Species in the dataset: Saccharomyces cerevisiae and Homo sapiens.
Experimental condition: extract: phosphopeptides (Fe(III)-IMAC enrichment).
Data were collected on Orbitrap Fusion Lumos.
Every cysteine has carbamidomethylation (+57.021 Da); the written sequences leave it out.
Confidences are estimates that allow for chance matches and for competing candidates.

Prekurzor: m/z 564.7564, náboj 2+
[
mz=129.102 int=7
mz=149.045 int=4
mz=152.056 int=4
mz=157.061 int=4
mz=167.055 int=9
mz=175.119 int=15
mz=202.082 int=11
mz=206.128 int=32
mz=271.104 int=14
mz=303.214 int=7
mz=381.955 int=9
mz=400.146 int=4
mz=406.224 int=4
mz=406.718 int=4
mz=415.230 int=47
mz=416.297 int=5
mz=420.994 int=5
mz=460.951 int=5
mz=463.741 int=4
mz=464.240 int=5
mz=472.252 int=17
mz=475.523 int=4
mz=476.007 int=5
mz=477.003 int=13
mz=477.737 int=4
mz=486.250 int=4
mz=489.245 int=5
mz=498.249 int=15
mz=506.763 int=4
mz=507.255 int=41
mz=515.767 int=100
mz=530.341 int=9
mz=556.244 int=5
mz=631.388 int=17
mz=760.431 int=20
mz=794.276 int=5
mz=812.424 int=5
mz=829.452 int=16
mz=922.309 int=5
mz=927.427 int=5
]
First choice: SNS(ph)ETNIKR - 0.99
Modifications: phosphorylation on S3 | Elemental formula: C41H74N15O20P | Monoisotopic mass: 1127.4972 Da | Error: +0.9 ppm | Share of listed intensity explained: 59% | Observed mass: 1127.498 Da | Order not fixed by the main ion series: S1-N2
Annotation: 515.77 [precursor-H3PO4^2+] | 415.23 [y7-H3PO4^2+] | 760.43 [y6] | 631.39 [y5] | 472.25 [y8-H3PO4^2+] | 829.45 [y7-H3PO4] | 175.12 [y1] | 271.10 [b3-H3PO4] | 202.08 [b2] | 530.34 [y4] | 303.21 [y2] | 927.43 [y7] | 556.24 [precursor-NH3^2+] | 416.30 [y3] | 400.15 [b4-H3PO4]